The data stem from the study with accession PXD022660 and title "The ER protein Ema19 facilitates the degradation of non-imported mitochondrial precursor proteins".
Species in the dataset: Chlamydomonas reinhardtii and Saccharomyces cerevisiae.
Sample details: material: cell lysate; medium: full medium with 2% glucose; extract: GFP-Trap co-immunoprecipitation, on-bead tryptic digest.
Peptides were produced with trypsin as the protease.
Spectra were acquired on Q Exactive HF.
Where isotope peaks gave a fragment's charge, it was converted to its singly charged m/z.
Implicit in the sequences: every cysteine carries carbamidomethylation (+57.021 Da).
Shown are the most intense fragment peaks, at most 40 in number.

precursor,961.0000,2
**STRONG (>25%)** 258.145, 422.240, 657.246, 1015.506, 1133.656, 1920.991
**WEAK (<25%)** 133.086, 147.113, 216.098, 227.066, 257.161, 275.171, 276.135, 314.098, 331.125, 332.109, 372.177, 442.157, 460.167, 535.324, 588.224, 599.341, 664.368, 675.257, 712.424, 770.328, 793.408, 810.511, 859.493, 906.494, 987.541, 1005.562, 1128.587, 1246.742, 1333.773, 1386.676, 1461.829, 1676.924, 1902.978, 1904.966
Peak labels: 147.113 = y(1) | 275.171 = y(2) | 422.240 = y(3) | 535.324 = y(4) | 664.368 = y(5) | 793.408 = y(6) | 906.494 = y(7) | 1005.562 = y(8) | 1133.656 = y(9) | 1246.742 = y(10) | 1333.773 = y(11) | 1461.829 = y(12) | 1676.924 = y(14) | 332.109 = b(3) | 460.167 = b(4) | 588.224 = b(5) | 675.257 = b(6) | 1015.506 = b(9) | 1128.587 = b(10) | 1386.676 = b(12) | 257.161 = y(2)-18 | 258.145 = y(2)-17 | 227.066 = b(2)-18 | 314.098 = b(3)-18 | 442.157 = b(4)-18 | 657.246 = b(6)-18 | 770.328 = b(7)-18 | 1920.991 = prec | 216.098 = int. SQ | 276.135 = int. FQ | 331.125 = int. DSQ | 372.177 = int. LEE
Best candidate: (ac)-SDSQQSIKVLEELFQK, probability 99%
Modified residues: acetylation on the N-terminus
Calculated mass: 1919.9840 Da
Mass error: +0.7 ppm
Intensity explained: 88%
Cleavages seen: 14 of 15
Protein match: Elongation factor 3A (YEF3, P16521)
Organism: Saccharomyces cerevisiae
Neutral mass: 1919.985 Da
Order not shown by the fragments: S1-D2